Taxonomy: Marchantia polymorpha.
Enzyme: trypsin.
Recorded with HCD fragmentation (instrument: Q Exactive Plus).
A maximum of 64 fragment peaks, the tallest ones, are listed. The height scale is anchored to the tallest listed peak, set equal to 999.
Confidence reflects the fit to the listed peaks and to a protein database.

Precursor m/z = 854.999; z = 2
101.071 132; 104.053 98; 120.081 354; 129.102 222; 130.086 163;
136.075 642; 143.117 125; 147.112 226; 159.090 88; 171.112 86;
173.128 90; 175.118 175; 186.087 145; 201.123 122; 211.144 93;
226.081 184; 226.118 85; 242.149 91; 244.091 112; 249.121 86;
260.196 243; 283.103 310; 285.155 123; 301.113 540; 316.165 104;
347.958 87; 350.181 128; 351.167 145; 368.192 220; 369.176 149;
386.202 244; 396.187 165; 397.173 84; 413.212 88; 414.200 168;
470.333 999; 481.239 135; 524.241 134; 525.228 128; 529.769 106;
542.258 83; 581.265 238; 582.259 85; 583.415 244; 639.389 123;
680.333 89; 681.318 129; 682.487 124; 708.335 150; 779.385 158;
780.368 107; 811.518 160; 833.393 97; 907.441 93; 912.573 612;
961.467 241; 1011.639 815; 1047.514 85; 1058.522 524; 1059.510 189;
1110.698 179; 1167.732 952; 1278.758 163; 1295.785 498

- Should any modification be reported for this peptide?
  No, none to report.

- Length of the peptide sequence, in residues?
  Its length is 16 residues.

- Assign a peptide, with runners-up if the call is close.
  ENGLQGVVTEVLPILK
Confidence in the match: 99%

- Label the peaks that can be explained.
  470.333 y4, 1167.732 y11, 1011.639 y9, 912.573 y8, 301.113 b3, 1295.785 y12, 283.103 b3-H2O, 386.202 a4, 583.415 y5, 260.196 y2, 581.265 b6-H2O, 147.112 y1, 129.102 y1-H2O, 226.081 b2-H2O, 1110.698 y10, 414.200 b4, 396.187 b4-H2O, 130.086 y1-NH3, 1278.758 y12-NH3, 811.518 y7, 186.087 int QG, 524.241 b5-H2O, 101.071 Imm-Q, 681.318 b7-NH3, 525.228 b5-NH3, 143.117 int GL-CO, 682.487 y6, 285.155 int NGL, 639.389 y12-H2O^2, 201.123 int VT, 244.091 b2, 211.144 int LP, 242.149 int LQ, 173.128 int VT-CO, 680.333 b7-H2O, 413.212 int NGLQ, 171.112 int GL, 397.173 b4-NH3, 542.258 b5

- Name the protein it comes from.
  glycerophosphodiester phosphodiesterase (AXG93_1913s1060, A0A176WKX4), residues 388 to 403; the same sequence is also encoded elsewhere (other genes: 1).